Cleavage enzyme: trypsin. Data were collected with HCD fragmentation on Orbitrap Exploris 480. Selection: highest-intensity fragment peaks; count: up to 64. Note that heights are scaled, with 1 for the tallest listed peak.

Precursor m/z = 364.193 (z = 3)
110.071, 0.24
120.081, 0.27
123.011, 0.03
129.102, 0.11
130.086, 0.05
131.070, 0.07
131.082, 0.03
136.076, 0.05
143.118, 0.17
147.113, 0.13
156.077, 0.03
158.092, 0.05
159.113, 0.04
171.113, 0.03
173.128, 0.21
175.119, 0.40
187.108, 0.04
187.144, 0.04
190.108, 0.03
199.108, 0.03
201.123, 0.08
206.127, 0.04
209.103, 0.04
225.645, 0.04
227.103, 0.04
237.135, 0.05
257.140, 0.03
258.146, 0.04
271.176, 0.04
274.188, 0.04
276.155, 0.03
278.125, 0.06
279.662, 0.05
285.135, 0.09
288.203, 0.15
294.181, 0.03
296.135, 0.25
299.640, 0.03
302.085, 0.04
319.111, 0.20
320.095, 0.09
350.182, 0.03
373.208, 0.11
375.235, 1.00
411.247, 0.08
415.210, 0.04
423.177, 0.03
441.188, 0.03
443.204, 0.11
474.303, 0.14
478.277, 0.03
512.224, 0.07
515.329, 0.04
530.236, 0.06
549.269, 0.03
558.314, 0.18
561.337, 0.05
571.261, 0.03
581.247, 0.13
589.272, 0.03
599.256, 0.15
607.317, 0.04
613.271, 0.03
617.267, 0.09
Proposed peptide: SAHFSSVSIR
Chance of being right: 0.99
Cleavages seen: 7 of 9
Precursor neutral mass: 1089.557 Da
Specificity: one end was not made by the enzyme
Order taken from the database: S1-H3
Peaks accounted for: 110.071 is H immonium, 120.081 is F immonium, 131.082 is a2, 158.092 is y1-17, 159.113 is int SV-28, 173.128 is int SI-28, 175.119 is y1, 187.108 is int SV, 201.123 is int SI, 209.103 is int AH, 257.140 is int HF-28, 271.176 is y2-17, 278.125 is b3-18, 285.135 is int HF, 288.203 is y2, 296.135 is b3, 375.235 is y3, 415.210 is a4, 443.204 is b4, 474.303 is y4, 512.224 is b5-18, 530.236 is b5, 561.337 is y5, 589.272 is a6, 599.256 is b6-18, 617.267 is b6